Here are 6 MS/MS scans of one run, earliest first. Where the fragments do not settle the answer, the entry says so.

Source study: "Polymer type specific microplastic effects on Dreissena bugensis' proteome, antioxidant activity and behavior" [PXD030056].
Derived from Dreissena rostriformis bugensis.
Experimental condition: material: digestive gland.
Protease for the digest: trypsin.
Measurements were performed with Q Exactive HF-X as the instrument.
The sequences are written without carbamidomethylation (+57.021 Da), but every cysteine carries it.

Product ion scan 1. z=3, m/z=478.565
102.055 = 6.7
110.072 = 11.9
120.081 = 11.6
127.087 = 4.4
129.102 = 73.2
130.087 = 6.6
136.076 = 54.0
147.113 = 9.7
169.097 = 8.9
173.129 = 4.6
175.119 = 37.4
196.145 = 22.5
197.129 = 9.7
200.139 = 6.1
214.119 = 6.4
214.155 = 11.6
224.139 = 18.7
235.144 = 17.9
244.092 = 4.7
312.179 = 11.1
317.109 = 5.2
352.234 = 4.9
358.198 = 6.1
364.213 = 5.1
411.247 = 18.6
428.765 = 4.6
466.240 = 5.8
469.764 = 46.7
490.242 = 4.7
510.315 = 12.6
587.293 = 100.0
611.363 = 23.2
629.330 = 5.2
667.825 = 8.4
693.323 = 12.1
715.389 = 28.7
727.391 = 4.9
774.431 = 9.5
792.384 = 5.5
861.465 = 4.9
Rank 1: VNEDNSYTVVHR isolated at M+1
Est. probability: 0.98
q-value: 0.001 | Source protein: Copine-3 (DPMN_004583, A0A9D4MSX1)
Annotated peaks:
102.055 = 6.7 [imm. E]
110.072 = 11.9 [imm. H]
120.081 = 11.6 [?]
127.087 = 4.4 [?]
129.102 = 73.2 [?]
130.087 = 6.6 [?]
136.076 = 54.0 [imm. Y]
147.113 = 9.7 [?]
169.097 = 8.9 [?]
173.129 = 4.6 [?]
175.119 = 37.4 [y1]
196.145 = 22.5 [?]
197.129 = 9.7 [?]
200.139 = 6.1 [?]
214.119 = 6.4 [b2]
214.155 = 11.6 [?]
224.139 = 18.7 [?]
235.144 = 17.9 [?]
244.092 = 4.7 [?]
312.179 = 11.1 [y2]
317.109 = 5.2 [internal DNS]
352.234 = 4.9 [?]
358.198 = 6.1 [?]
364.213 = 5.1 [?]
411.247 = 18.6 [y3]
428.765 = 4.6 [?]
466.240 = 5.8 [?]
469.764 = 46.7 [?]
490.242 = 4.7 [?]
510.315 = 12.6 [y4]
587.293 = 100.0 [?]
611.363 = 23.2 [y5]
629.330 = 5.2 [?]
667.825 = 8.4 [?]
693.323 = 12.1 [?]
715.389 = 28.7 [?]
727.391 = 4.9 [?]
774.431 = 9.5 [y6]
792.384 = 5.5 [?]
861.465 = 4.9 [y7]

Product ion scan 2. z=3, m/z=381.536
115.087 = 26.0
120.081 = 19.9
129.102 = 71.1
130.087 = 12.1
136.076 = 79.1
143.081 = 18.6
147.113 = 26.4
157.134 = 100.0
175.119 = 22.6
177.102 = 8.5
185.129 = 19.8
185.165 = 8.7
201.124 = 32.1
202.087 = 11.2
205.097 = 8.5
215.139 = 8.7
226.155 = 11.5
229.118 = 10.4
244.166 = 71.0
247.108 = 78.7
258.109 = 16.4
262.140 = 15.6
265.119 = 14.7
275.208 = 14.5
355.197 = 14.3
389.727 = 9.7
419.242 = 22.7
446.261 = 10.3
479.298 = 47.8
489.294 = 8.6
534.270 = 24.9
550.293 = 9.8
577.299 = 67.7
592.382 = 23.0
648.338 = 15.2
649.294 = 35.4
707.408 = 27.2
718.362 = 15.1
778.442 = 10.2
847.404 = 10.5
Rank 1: EYAADIGFKK isolated at M+1
Est. probability: 0.99
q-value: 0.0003 | Source protein: Small ribosomal subunit protein uS14 (DPMN_088642, A0A9D4KWK6)
Annotated peaks:
115.087 = 26.0 [?]
120.081 = 19.9 [imm. F]
129.102 = 71.1 [y1-H2O]
130.087 = 12.1 [y1-NH3]
136.076 = 79.1 [imm. Y]
143.081 = 18.6 [?]
147.113 = 26.4 [y1]
157.134 = 100.0 [?]
175.119 = 22.6 [?]
177.102 = 8.5 [?]
185.129 = 19.8 [?]
185.165 = 8.7 [?]
201.124 = 32.1 [?]
202.087 = 11.2 [?]
205.097 = 8.5 [?]
215.139 = 8.7 [?]
226.155 = 11.5 [?]
229.118 = 10.4 [?]
244.166 = 71.0 [?]
247.108 = 78.7 [?]
258.109 = 16.4 [internal AAD]
262.140 = 15.6 [?]
265.119 = 14.7 [a2]
275.208 = 14.5 [y2]
355.197 = 14.3 [?]
389.727 = 9.7 [y7 2+]
419.242 = 22.7 [?]
446.261 = 10.3 [?]
479.298 = 47.8 [y4]
489.294 = 8.6 [?]
534.270 = 24.9 [?]
550.293 = 9.8 [?]
577.299 = 67.7 [?]
592.382 = 23.0 [y5]
648.338 = 15.2 [?]
649.294 = 35.4 [?]
707.408 = 27.2 [y6]
718.362 = 15.1 [?]
778.442 = 10.2 [y7]
847.404 = 10.5 [?]

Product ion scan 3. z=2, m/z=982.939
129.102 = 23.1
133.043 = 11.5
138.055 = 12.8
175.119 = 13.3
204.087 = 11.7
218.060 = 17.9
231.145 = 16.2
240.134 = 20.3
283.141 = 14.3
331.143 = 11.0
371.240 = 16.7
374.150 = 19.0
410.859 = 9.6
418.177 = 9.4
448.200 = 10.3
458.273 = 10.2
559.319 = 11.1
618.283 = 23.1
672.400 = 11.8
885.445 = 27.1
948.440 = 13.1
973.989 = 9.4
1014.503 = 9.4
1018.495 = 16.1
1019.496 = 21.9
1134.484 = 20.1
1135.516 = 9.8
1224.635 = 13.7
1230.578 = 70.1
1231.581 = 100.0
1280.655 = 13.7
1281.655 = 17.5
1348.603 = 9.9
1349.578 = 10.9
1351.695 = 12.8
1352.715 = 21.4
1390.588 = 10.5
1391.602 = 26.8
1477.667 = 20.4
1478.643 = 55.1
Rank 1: GVGCISCPDACDLTSPVR isolated at M+1
Est. probability: 0.99
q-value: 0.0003
Annotated peaks:
129.102 = 23.1 [a2]
133.043 = 11.5 [imm. C(cam)]
138.055 = 12.8 [?]
175.119 = 13.3 [y1]
204.087 = 11.7 [?]
218.060 = 17.9 [?]
231.145 = 16.2 [?]
240.134 = 20.3 [?]
283.141 = 14.3 [?]
331.143 = 11.0 [internal GCI]
371.240 = 16.7 [y3]
374.150 = 19.0 [b4]
410.859 = 9.6 [?]
418.177 = 9.4 [internal GCIS]
448.200 = 10.3 [?]
458.273 = 10.2 [y4]
559.319 = 11.1 [y5]
618.283 = 23.1 [?]
672.400 = 11.8 [y6]
885.445 = 27.1 [?]
948.440 = 13.1 [?]
973.989 = 9.4 [?]
1014.503 = 9.4 [?]
1018.495 = 16.1 [y9]
1019.496 = 21.9 [y9 iso1]
1134.484 = 20.1 [?]
1135.516 = 9.8 [?]
1224.635 = 13.7 [?]
1230.578 = 70.1 [y11]
1231.581 = 100.0 [y11 iso1]
1280.655 = 13.7 [?]
1281.655 = 17.5 [?]
1348.603 = 9.9 [?]
1349.578 = 10.9 [?]
1351.695 = 12.8 [?]
1352.715 = 21.4 [?]
1390.588 = 10.5 [y12]
1391.602 = 26.8 [y12 iso1]
1477.667 = 20.4 [y13]
1478.643 = 55.1 [?]

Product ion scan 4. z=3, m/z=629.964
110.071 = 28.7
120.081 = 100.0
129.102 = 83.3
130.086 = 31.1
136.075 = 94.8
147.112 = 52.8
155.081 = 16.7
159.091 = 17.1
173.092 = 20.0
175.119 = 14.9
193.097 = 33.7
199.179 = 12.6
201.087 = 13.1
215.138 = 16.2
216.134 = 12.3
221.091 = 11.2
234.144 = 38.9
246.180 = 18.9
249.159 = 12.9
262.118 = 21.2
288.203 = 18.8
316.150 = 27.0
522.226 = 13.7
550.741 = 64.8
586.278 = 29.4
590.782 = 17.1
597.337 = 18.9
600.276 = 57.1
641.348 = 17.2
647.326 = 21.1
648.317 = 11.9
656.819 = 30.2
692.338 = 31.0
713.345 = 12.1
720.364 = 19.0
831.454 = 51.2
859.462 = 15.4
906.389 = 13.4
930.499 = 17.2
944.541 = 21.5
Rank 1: EAFNMIDQDRDGFISK isolated at M+2
Est. probability: 0.90
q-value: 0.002 | Source protein: EF-hand domain-containing protein (DPMN_084397, A0A9D3YE82)
Annotated peaks:
110.071 = 28.7 [?]
120.081 = 100.0 [imm. F]
129.102 = 83.3 [y1-H2O]
130.086 = 31.1 [y1-NH3]
136.075 = 94.8 [?]
147.112 = 52.8 [y1]
155.081 = 16.7 [?]
159.091 = 17.1 [?]
173.092 = 20.0 [a2]
175.119 = 14.9 [?]
193.097 = 33.7 [?]
199.179 = 12.6 [?]
201.087 = 13.1 [b2]
215.138 = 16.2 [?]
216.134 = 12.3 [y2-H2O]
221.091 = 11.2 [?]
234.144 = 38.9 [y2]
246.180 = 18.9 [?]
249.159 = 12.9 [?]
262.118 = 21.2 [?]
288.203 = 18.8 [?]
316.150 = 27.0 [?]
522.226 = 13.7 [?]
550.741 = 64.8 [?]
586.278 = 29.4 [y15 3+]
590.782 = 17.1 [y10 2+]
597.337 = 18.9 [?]
600.276 = 57.1 [?]
641.348 = 17.2 [?]
647.326 = 21.1 [y11 2+]
648.317 = 11.9 [?]
656.819 = 30.2 [?]
692.338 = 31.0 [?]
713.345 = 12.1 [?]
720.364 = 19.0 [?]
831.454 = 51.2 [?]
859.462 = 15.4 [?]
906.389 = 13.4 [?]
930.499 = 17.2 [?]
944.541 = 21.5 [?]

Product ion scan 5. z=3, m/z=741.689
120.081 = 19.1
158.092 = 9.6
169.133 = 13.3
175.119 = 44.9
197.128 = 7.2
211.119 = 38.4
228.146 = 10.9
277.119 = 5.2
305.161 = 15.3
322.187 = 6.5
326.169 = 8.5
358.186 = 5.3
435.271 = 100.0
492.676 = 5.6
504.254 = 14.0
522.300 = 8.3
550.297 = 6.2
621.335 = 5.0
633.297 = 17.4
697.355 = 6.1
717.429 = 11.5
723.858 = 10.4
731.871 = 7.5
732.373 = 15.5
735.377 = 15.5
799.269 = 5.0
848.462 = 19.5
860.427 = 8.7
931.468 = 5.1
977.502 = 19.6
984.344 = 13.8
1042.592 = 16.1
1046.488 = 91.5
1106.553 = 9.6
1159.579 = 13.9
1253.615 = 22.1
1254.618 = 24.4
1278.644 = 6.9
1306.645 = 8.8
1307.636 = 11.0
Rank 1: DHCEEQNAPVPVEPVIFNK isolated at M+1
Est. probability: 0.60
Annotated peaks:
120.081 = 19.1 [imm. F]
158.092 = 9.6 [?]
169.133 = 13.3 [?]
175.119 = 44.9 [?]
197.128 = 7.2 [?]
211.119 = 38.4 [?]
228.146 = 10.9 [?]
277.119 = 5.2 [?]
305.161 = 15.3 [?]
322.187 = 6.5 [?]
326.169 = 8.5 [?]
358.186 = 5.3 [?]
435.271 = 100.0 [?]
492.676 = 5.6 [b8 2+]
504.254 = 14.0 [?]
522.300 = 8.3 [?]
550.297 = 6.2 [?]
621.335 = 5.0 [?]
633.297 = 17.4 [?]
697.355 = 6.1 [?]
717.429 = 11.5 [y6]
723.858 = 10.4 [?]
731.871 = 7.5 [?]
732.373 = 15.5 [?]
735.377 = 15.5 [?]
799.269 = 5.0 [b6]
848.462 = 19.5 [?]
860.427 = 8.7 [?]
931.468 = 5.1 [?]
977.502 = 19.6 [?]
984.344 = 13.8 [b8]
1042.592 = 16.1 [y9]
1046.488 = 91.5 [?]
1106.553 = 9.6 [?]
1159.579 = 13.9 [?]
1253.615 = 22.1 [?]
1254.618 = 24.4 [?]
1278.644 = 6.9 [?]
1306.645 = 8.8 [?]
1307.636 = 11.0 [?]

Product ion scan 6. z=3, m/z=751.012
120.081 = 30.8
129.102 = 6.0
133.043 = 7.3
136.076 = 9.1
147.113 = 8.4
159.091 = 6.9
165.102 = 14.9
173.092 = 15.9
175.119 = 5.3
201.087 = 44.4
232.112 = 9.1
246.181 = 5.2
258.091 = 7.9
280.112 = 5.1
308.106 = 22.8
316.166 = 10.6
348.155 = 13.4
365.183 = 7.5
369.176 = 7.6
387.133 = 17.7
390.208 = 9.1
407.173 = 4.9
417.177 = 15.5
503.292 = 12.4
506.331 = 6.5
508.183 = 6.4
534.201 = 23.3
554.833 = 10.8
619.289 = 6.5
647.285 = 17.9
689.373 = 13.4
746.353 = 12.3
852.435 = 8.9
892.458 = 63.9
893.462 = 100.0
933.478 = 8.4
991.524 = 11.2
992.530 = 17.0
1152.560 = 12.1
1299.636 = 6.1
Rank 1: CGGWGHLLGDEGSAYWISQR isolated at M+2
Est. probability: 0.90
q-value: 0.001 | Source protein: N-acetyl-D-glucosamine kinase (DPMN_166850, A0A9D4F3B6)
Annotated peaks:
120.081 = 30.8 [?]
129.102 = 6.0 [?]
133.043 = 7.3 [a1]
136.076 = 9.1 [imm. Y]
147.113 = 8.4 [?]
159.091 = 6.9 [imm. W]
165.102 = 14.9 [?]
173.092 = 15.9 [?]
175.119 = 5.3 [y1]
201.087 = 44.4 [?]
232.112 = 9.1 [?]
246.181 = 5.2 [?]
258.091 = 7.9 [?]
280.112 = 5.1 [?]
308.106 = 22.8 [?]
316.166 = 10.6 [?]
348.155 = 13.4 [?]
365.183 = 7.5 [?]
369.176 = 7.6 [?]
387.133 = 17.7 [?]
390.208 = 9.1 [y3]
407.173 = 4.9 [?]
417.177 = 15.5 [?]
503.292 = 12.4 [y4]
506.331 = 6.5 [?]
508.183 = 6.4 [?]
534.201 = 23.3 [?]
554.833 = 10.8 [?]
619.289 = 6.5 [?]
647.285 = 17.9 [?]
689.373 = 13.4 [y5]
746.353 = 12.3 [?]
852.435 = 8.9 [y6]
892.458 = 63.9 [?]
893.462 = 100.0 [?]
933.478 = 8.4 [?]
991.524 = 11.2 [?]
992.530 = 17.0 [?]
1152.560 = 12.1 [?]
1299.636 = 6.1 [?]